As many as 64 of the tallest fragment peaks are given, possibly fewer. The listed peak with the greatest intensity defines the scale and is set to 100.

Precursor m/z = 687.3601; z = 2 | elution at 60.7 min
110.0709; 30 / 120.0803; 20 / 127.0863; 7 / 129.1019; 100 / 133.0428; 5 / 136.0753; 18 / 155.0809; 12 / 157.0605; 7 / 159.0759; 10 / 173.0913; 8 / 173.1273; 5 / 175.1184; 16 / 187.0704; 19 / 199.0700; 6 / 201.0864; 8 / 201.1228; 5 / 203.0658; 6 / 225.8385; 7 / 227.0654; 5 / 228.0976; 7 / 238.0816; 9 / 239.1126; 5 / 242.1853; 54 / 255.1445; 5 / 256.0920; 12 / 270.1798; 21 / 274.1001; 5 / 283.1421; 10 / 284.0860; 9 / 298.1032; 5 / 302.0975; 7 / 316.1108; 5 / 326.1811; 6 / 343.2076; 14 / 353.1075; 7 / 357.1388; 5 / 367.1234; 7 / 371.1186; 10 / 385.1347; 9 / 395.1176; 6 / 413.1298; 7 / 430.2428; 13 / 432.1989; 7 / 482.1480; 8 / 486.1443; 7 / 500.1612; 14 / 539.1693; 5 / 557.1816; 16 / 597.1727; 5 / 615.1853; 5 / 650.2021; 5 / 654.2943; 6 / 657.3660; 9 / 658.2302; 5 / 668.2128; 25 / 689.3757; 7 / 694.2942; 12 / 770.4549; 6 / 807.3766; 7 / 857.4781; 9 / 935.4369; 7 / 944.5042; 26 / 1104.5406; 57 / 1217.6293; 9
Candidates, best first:
1) (cam)-VLC(cam)SSLNLSPAR [likely]
Fragment assignments: 129.1019 a1, 1104.5406 y10, 242.1853 a2, 270.1798 b2, 175.1184 y1, 343.2076 y3, 430.2428 y4, 657.3660 y6, 857.4781 y8, 1217.6293 y11, 326.1811 y3-NH3, 770.4549 y7, 173.1273 int SL-CO, 133.0428 immonium C(cam), 201.1228 int SL

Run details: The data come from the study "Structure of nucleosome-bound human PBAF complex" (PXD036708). Organism of origin: Homo sapiens. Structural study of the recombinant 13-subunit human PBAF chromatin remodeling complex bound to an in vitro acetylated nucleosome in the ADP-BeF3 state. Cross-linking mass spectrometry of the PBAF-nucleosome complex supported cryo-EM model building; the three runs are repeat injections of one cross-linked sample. The sample: strain: Expi293F; material: purified recombinant PBAF complex bound to acetylated nucleosome; treatment: DSS cross-linking with ADP-BeF3. Cleaved with trypsin. The mass spectrometer used was Q Exactive, with HCD as the fragmentation method.